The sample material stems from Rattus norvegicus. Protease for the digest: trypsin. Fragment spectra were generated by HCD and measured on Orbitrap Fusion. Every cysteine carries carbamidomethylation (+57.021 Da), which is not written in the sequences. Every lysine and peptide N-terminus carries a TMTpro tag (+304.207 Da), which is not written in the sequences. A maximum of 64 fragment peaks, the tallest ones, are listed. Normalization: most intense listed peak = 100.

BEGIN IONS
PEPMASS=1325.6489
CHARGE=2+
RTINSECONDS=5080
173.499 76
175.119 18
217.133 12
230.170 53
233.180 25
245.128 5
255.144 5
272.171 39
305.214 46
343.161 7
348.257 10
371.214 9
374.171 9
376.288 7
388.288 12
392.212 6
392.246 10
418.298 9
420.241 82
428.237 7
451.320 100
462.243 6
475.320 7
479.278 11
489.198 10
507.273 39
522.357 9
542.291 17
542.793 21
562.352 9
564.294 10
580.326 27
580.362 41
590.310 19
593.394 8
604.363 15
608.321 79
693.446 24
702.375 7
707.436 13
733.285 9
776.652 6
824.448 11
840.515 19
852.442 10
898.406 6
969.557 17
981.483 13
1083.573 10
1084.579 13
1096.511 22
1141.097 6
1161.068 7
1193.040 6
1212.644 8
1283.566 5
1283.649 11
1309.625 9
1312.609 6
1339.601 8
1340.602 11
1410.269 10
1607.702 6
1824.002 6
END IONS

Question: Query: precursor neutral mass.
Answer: In daltons, 2649.283, from (m/z − 1.00728) × 2.

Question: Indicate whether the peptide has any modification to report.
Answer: No, nothing to report.

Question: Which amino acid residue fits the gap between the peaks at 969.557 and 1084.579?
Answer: Gap of 115.022 observed, consistent with residue mass 115.027 for aspartate (D).

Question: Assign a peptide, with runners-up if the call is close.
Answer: DSTPFEDNEVQDEFLEK
Match confidence: 99%

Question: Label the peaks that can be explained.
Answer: 451.320 = y1; 580.362 = y2; 693.446 = y3; 840.515 = y4; 969.557 = y5; 1084.579 = y6; 1212.644 = y7; 420.241 = b1; 507.273 = b2; 608.321 = b3; 852.442 = b5; 981.483 = b6; 1096.511 = b7; 1339.601 = b9; 562.352 = y2-H2O; 590.310 = b3-H2O; 392.246 = a1; 479.278 = a2; 580.326 = a3; 824.448 = a5; 217.133 = internal-PF-CO; 245.128 = internal-PF; 343.161 = internal-NEV; 374.171 = internal-PFE; 489.198 = internal-PFED; 305.214 = tag ion; 1340.602 = b9 13C

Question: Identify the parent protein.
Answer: Tyrosine-protein kinase BAZ1B (Baz1b, A6J0E2), residues 713 to 729.

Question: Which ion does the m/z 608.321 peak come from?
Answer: For m/z 608.321, the assignment is b3: the first 3 residues (DST), charge 1+.

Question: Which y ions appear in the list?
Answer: y1, y2, y3, y4, y5, y6 and y7.